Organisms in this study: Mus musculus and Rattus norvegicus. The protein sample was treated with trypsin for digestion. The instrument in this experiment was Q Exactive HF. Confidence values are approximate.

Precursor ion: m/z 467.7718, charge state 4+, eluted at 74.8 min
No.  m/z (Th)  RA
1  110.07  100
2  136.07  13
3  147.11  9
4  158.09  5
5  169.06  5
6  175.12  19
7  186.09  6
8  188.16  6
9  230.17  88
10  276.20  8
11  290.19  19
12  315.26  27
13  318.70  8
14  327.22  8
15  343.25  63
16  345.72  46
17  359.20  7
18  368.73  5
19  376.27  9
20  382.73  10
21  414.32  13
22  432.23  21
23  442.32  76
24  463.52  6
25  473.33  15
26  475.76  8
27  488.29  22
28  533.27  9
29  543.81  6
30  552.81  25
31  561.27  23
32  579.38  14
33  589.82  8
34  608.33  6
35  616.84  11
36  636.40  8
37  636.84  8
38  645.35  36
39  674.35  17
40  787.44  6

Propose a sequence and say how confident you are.
[TMT6plex]-LVHGQEGLDSAK[TMT6plex]R
Assignment confidence: near certain

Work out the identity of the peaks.
110.07 [imm(H)], 158.09 [y1-NH3], 175.12 [y1], 186.09 [int. GQ], 230.17 [tag ion], 290.19 [b3++], 315.26 [a1], 318.70 [b4++], 343.25 [b1], 345.72 [y4++], 382.73 [b5++], 414.32 [a2], 442.32 [b2], 463.52 [precursor-NH3++++], 475.76 [b7++], 488.29 [y7++], 543.81 [y8-H2O++], 552.81 [y8++], 579.38 [b3], 589.82 [b9++], 608.33 [y9-NH3++], 616.84 [y9++], 636.40 [b4], 636.84 [y10-NH3++], 645.35 [y10++]

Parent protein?
Tyrosine--tRNA ligase, mitochondrial (Yars2, Q8BYL4, Mus musculus), residues 351 to 363 (other genes whose proteins hold it: 1).